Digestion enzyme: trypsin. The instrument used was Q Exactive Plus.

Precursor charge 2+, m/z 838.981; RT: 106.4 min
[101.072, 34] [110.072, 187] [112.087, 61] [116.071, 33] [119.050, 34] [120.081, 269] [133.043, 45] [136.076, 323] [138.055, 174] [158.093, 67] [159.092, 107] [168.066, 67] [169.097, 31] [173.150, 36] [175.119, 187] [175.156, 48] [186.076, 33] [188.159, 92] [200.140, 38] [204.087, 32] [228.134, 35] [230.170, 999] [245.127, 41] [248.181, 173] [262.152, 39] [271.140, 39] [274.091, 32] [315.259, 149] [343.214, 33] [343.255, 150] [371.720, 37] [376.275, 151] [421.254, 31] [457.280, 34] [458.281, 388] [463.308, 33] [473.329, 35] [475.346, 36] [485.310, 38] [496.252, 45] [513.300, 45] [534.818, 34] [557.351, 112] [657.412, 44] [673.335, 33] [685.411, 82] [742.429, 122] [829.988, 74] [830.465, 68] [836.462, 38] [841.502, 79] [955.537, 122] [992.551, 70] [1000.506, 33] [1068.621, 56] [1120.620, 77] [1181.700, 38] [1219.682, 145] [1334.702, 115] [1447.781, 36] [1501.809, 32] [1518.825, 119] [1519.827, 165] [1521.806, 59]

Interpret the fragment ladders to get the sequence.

Charge 2+ and m/z 838.981 put the neutral mass of the precursor at 1675.947 Da.

y series, C-terminal end first, starting from the mass of water plus a proton (19.018):
y1 175.119: +156.101 = R
y2 262.152: +87.033 = S
y4 496.252: +234.100 = a gap consistent with A + Y, or F + S, or H + P
y 836.462: +340.210 = an unresolved gap
y 992.551: +156.089 = a gap consistent with R, or G + V
y 1120.620: +128.069 = Q
y 1219.682: +99.062 = V
y 1334.702: +115.020 = D
Going from the last y ion to the whole peptide (MH+): 342.25 = L/I with the terminal +229.16

Starting from a proton (1.007), the b series reads from the N-terminus:
b1 343.255: +342.248 = L/I with the terminal +229.16
b2 458.281: +115.026 = D
b3 557.351: +99.070 = V
b4 685.411: +128.060 = Q
b5 742.429: +57.018 = G
b6 841.502: +99.073 = V
b7 955.537: +114.035 = N
b8 1068.621: +113.084 = L/I
b9 1181.700: +113.079 = L/I

The steps fix [+229.1629]-LDVQGVNLL<234.100>SR, where a mass stands for residues that they leave open. I and L are not distinguished.

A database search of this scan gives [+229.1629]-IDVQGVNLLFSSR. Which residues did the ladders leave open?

- FS: calculated 234.100, observed 234.100
Its calculated mass is 1675.946 Da, and the precursor gives 1675.947.

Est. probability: 0.99
Annotation: 101.072 (imm Q), 112.087 (imm R-NH3), 120.081 (imm F), 158.093 (y1-NH3), 175.119 (y1), 200.140 (internal VQ-CO), 228.134 (internal VQ), 230.170 (whole tag), 245.127 (y2-NH3), 262.152 (y2), 271.140 (internal GVN), 315.259 (a1), 343.255 (b1), 458.281 (b2), 496.252 (y4), 557.351 (b3), 657.412 (a4), 685.411 (b4), 742.429 (b5), 830.465 (prec-NH3^2), 836.462 (y7), 841.502 (b6), 955.537 (b7), 992.551 (y9), 1068.621 (b8), 1120.620 (y10), 1181.700 (b9), 1219.682 (y11), 1334.702 (y12)